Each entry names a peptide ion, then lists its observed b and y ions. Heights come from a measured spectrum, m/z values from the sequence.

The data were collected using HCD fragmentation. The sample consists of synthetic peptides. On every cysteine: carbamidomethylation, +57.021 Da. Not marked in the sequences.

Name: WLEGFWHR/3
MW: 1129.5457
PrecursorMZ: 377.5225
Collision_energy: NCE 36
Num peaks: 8
156.593 6 y2++
175.119 100 y1+
249.632 10 y3++
312.178 77 y2+
498.257 68 y3+
645.326 10 y4+
702.347 50 y5+
831.390 27 y6+

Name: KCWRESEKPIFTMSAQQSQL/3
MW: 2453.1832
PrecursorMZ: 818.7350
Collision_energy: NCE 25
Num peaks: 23
132.102 7 y1+
260.160 29 y2+
347.193 21 y3+
475.251 8 y4+
488.719 6 b7++
552.766 23 b8++
657.835 18 b10++
731.369 22 b11++
760.356 6 b5+
781.893 14 b12++
847.413 24 b13++
847.925 20 y15++
890.929 21 b14++
912.446 6 y16++
926.448 55 b15++
976.431 12 b7+
990.496 100 y17++
993.467 7 y9+
1054.506 83 b17++
1098.022 59 b18++
1104.526 6 b8+
1162.052 15 b19++
1163.551 6 y19++

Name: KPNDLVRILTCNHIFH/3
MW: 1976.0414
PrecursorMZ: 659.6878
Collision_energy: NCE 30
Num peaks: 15
156.077 100 y1+
226.155 6 b2+
303.145 53 y2+
416.229 6 y3+
455.225 4 b4+
553.288 2 y4+
712.888 6 b12++
761.919 6 y12++
781.417 39 b13++
819.433 4 y13++
837.959 29 b14++
876.454 8 y14++
911.493 29 b15++
924.981 39 y15++
928.409 2 y7+

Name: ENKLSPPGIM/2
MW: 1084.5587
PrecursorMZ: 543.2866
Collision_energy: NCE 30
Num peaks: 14
150.058 75 y1+
263.142 11 y2+
372.188 3 b3+
412.219 7 b8++
417.217 17 y4+
468.761 4 b9++
485.272 9 b4+
514.269 100 y5+
572.304 28 b5+
601.301 4 y6+
669.357 6 b6+
823.431 48 b8+
842.480 5 y8+
936.515 18 b9+

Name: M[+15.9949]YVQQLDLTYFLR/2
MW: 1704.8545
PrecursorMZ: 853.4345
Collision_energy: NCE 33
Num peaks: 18
175.119 15 y1+
288.203 9 y2+
311.106 80 b2+
410.174 100 b3+
435.271 15 y3+
538.233 8 b4+
598.335 20 y4+
666.292 6 b5+
699.382 26 y5+
779.376 3 b6+
812.466 48 y6+
894.403 1 b7+
927.493 61 y7+
1040.578 60 y8+
1168.636 60 y9+
1296.695 80 y10+
1395.763 36 y11+
1558.826 3 y12+

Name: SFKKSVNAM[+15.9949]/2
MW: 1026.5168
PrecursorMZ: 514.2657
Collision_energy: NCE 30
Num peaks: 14
166.053 100 y1+
235.108 30 b2+
237.090 74 y2+
351.133 17 y3+
397.215 43 y7++
431.743 13 b8++
470.750 30 y8++
491.298 13 b4+
578.330 13 b5+
665.329 39 y6+
677.398 13 b6+
791.441 26 b7+
793.424 70 y7+
862.478 39 b8+

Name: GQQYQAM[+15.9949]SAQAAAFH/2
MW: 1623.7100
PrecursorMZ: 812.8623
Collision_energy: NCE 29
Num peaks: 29
156.077 77 y1+
186.087 80 b2+
303.145 48 y2+
314.146 100 b3+
358.180 1 y7++
374.182 49 y3+
445.219 40 y4+
475.213 2 y9++
477.209 36 b4+
510.732 1 y10++
516.257 41 y5+
574.761 3 y11++
605.268 8 b5+
644.315 21 y6+
656.293 6 y12++
676.305 11 b6+
715.352 24 y7+
720.322 6 y13++
802.384 52 y8+
823.340 4 b7+
910.372 1 b8+
949.420 39 y9+
981.409 2 b9+
1020.457 71 y10+
1148.515 28 y11+
1180.505 2 b11+
1251.542 1 b12+
1311.579 30 y12+
1439.637 3 y13+

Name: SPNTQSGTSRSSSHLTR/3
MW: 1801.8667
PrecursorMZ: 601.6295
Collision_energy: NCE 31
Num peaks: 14
175.119 10 y1+
185.092 18 b2+
276.167 12 y2+
299.135 7 b3+
400.183 8 b4+
528.241 10 b5+
566.297 5 y10++
594.808 32 y11++
615.273 8 b6+
638.324 68 y12++
702.353 72 y13++
752.877 87 y14++
809.898 100 y15++
858.425 8 y16++

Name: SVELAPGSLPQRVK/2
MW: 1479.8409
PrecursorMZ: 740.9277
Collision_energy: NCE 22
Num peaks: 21
147.113 3 y1+
187.108 9 b2+
246.181 1 y2+
316.150 21 b3+
402.282 1 y3+
429.234 26 b4+
491.296 26 y9++
500.271 31 b5+
526.814 10 y10++
583.356 12 y11++
627.394 16 y5+
647.878 18 y12++
667.875 3 b13++
827.510 2 y7+
854.462 4 b9+
884.531 3 y8+
981.584 100 y9+
1052.621 13 y10+
1165.705 3 y11+
1294.748 2 y12+
1334.743 2 b13+

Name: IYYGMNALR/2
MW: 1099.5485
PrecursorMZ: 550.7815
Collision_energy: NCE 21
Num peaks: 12
175.119 2 y1+
277.155 47 b2+
288.203 1 y2+
412.708 16 y7++
440.218 6 b3+
473.283 4 y4+
494.239 6 y8++
497.239 2 b4+
604.324 4 y5+
661.345 28 y6+
824.408 100 y7+
987.472 13 y8+

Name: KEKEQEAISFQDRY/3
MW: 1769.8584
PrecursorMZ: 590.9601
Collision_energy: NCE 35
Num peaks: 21
182.081 5 y1+
258.145 6 b2+
322.174 2 b5++
338.182 20 y2+
364.672 4 y5++
386.695 4 b6++
422.214 19 b7++
453.209 13 y3+
478.756 3 b8++
515.282 3 b4+
522.272 2 b9++
581.268 35 y4+
643.341 5 b5+
728.336 32 y5+
772.384 5 b6+
815.368 100 y6+
843.421 21 b7+
928.452 21 y7+
956.505 3 b8+
999.489 7 y8+
1128.532 2 y9+